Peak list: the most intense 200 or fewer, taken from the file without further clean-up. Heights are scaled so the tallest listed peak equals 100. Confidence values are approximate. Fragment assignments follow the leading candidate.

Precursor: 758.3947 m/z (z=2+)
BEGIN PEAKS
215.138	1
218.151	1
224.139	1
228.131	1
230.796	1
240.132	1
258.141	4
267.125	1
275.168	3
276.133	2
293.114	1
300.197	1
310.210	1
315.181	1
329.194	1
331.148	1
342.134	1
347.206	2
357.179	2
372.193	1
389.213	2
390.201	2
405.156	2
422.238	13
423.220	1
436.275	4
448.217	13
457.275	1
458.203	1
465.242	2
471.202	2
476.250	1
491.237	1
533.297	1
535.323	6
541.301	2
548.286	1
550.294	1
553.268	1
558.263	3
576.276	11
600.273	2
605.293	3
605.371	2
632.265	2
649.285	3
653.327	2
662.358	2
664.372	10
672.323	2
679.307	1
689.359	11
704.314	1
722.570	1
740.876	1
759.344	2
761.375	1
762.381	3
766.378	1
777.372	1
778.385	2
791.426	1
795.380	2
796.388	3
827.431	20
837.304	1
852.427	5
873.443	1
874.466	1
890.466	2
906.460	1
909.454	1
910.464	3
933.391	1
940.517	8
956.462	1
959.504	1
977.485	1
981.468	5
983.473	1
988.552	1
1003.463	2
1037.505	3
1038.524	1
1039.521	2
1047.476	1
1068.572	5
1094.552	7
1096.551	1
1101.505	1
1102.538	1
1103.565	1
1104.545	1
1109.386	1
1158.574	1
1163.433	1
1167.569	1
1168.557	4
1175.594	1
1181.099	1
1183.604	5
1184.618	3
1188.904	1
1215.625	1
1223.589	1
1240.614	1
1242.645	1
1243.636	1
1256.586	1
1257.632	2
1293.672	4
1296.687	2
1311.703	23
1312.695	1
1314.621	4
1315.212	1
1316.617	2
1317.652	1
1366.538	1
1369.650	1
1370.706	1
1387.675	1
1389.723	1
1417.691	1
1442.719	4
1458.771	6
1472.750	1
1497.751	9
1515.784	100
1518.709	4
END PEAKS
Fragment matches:
275.17 → y2 +QK
422.24 → y3 +F
535.32 → y4 +I
664.37 → y5 +E
827.43 → y6 +Y
940.52 → y7 +I
1068.57 → y8 +Q
1183.60 → y9 +D
1311.70 → y10 +K
1458.77 → y11 +F
448.22 → b4
576.28 → b5 +Q
689.36 → b6 +I
852.43 → b7 +Y
981.47 → b8 +E
491.24 → b8²⁺
1094.55 → b9 +I
258.14 → y2-NH3
1293.67 → y10-H2O
315.18 → b3-H2O
558.26 → b5-H2O
672.32 → b6-NH3
1223.59 → b10-H2O
548.29 → a5
1515.78 → parent
276.13 → int(FQ)
293.11 → int(YE)
357.18 → int(DQI)
372.19 → int(EIF-H2O)
390.20 → int(EIF)
553.27 → int(YEIF)
1184.62 → y9 isotope
1312.70 → y10 isotope
Interpretation: GFKDQIYEIFQK (secure, 99%)
PTMs: none | Formula: C72H106N16O20 | Precursor error: -1.4 ppm | Cleavages seen: 10 of 11 | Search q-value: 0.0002 | From protein: Eukaryotic initiation factor 4A-II (EIF4A2, Q14240) | Protein positions: 192-203 | Precursor neutral mass: 1514.775 Da | Stretches of unproven order: Q11-K12

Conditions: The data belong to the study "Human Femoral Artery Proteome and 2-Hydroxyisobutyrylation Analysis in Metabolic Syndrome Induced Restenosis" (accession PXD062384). Species: Homo sapiens. The peptides result from digestion with trypsin. Measured on timsTOF Pro. Peaks come from MaxQuant's processed lists, in which most multiply charged fragments are given as 1+.